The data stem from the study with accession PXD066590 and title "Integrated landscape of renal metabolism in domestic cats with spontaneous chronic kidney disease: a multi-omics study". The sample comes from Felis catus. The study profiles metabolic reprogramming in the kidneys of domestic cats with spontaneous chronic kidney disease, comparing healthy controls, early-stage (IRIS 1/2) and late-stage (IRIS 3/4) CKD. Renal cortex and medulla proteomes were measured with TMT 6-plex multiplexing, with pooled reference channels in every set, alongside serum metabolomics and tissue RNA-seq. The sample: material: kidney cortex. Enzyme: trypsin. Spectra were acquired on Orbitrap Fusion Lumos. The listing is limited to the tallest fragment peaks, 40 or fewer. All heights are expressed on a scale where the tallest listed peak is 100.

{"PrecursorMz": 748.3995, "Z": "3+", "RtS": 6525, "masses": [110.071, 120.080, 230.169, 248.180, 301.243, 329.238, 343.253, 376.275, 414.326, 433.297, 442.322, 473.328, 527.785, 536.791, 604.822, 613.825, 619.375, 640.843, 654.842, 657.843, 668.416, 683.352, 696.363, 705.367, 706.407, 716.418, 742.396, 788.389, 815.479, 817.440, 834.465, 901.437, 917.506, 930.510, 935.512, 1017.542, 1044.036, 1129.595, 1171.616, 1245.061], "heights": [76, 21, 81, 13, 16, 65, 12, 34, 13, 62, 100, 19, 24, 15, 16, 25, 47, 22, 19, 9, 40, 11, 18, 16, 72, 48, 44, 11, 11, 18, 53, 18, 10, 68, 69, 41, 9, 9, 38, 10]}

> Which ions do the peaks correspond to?
* 376.275 = y1
* 433.297 = y2
* 619.375 = y3
* 706.407 = y4
* 834.465 = y5
* 935.512 = y6
* 536.791 = y7 2+
* 1129.595 = y8
* 613.825 = y9 2+
* 788.389 = y12 2+
* 901.437 = y14 2+
* 329.238 = b1
* 442.322 = b2
* 668.416 = b4
* 815.479 = b5
* 930.510 = b6
* 1017.542 = b7
* 1171.616 = b9
* 654.842 = b10 2+
* 705.367 = b11 2+
* 817.440 = y5-NH3
* 917.506 = y6-H2O
* 527.785 = y7-H2O 2+
* 604.822 = y9-H2O 2+
* 696.363 = b11-H2O 2+
* 301.243 = a1
* 414.326 = a2
* 742.396 = p-H2O 3+
* 110.071 = immonium H
* 120.080 = immonium F
* 230.169 = whole tag

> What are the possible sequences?
(tmt)-VIPEFDSPGHTQSWGK(tmt) (prob. 99%)

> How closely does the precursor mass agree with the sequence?
theoretical_mz=748.4002; error=-1.0 ppm.

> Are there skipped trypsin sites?
No site was missed.

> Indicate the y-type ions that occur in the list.
y1, y2, y3, y4, y5, y6, y7, y8, y9, y12 and y14.

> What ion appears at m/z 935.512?
At m/z 935.512 the ion is y6, which denotes the last 6 residues (TQSWGK), charge 1+.